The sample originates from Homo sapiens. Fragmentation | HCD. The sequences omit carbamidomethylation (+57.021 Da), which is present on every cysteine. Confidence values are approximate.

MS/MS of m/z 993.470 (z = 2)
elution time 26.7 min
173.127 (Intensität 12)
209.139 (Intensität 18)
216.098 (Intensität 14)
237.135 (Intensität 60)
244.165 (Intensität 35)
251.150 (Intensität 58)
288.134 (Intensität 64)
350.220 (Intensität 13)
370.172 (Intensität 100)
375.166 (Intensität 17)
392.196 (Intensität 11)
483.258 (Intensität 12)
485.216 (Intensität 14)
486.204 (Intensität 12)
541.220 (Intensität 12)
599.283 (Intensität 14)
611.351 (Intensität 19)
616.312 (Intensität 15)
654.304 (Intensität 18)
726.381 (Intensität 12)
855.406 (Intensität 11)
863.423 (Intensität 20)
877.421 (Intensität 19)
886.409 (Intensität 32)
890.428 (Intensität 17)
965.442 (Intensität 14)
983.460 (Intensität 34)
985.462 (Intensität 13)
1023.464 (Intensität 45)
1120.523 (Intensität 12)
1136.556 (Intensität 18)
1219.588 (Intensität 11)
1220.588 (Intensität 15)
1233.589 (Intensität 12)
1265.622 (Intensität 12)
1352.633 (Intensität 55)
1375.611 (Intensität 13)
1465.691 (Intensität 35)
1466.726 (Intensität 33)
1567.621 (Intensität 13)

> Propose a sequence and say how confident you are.
1. GTFSQLSELHCDKLHVD - very high, 99%

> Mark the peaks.
209.14 internal HV-CO, 216.10 internal SQ, 237.14 internal HV, 251.15 internal LH, 288.13 b3-H2O+, 350.22 internal LHV, 370.17 y3+, 375.17 b4-H2O+, 483.26 y4+, 541.22 internal HCDK, 611.35 y5+, 616.31 b6-H2O+, 726.38 y6+, 877.42 b15++, 886.41 y7+, 1023.46 y8+, 1136.56 y9+, 1352.63 y11+, 1375.61 b12+, 1465.69 y12+

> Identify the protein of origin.
Hemoglobin subunit delta (HBD, P02042), residues 84 to 100.

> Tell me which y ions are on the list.
y3, y4, y5, y6, y7, y8, y9, y11 and y12.

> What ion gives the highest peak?
For m/z 370.172, the assignment is y3+: the last 3 residues (HVD), charge 1+.

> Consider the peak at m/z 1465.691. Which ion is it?
The identity of the m/z 1465.691 peak is y12+: the last 12 residues (LSELHCDKLHVD), charge 1+.